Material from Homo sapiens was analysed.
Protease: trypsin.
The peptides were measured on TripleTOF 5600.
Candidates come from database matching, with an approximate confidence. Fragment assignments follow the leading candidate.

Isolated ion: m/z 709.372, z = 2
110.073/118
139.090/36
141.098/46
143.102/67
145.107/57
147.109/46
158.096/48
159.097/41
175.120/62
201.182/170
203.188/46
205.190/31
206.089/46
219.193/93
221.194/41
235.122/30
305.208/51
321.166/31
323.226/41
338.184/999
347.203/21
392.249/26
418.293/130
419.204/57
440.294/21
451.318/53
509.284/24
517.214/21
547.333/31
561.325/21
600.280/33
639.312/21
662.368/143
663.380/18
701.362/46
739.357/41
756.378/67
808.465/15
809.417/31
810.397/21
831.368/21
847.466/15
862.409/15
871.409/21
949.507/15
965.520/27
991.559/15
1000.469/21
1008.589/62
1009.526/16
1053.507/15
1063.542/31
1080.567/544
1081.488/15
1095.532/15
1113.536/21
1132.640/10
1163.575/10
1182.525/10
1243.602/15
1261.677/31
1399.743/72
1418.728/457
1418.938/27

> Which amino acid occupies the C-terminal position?
That is arginine (R).

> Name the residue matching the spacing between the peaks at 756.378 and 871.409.
Subtraction gives 115.031, which matches the residue mass of aspartate (D) (115.027).

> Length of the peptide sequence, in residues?
Number of residues: 8.

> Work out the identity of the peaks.
y2 at 338.184 | b6 at 1080.567 | b3 at 662.368 | b1 at 418.293 | y5 at 756.378 | y1 at 175.120 | internal DFR at 419.204 | y5-NH3 at 739.357 | b2 at 547.333 | b6-NH3 at 1063.542 | b5 at 965.520 | y6 at 871.409 | b7 at 1243.602

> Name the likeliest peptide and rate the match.
[iTRAQ8plex]-LEDFRDYR
Confidence: 95%

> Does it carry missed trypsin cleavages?
Total missed: 1 (after R5).

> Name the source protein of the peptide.
Alpha-actinin-1 (ACTN1, P12814), residues 313 to 320; it is shared, with other genes numbering 3.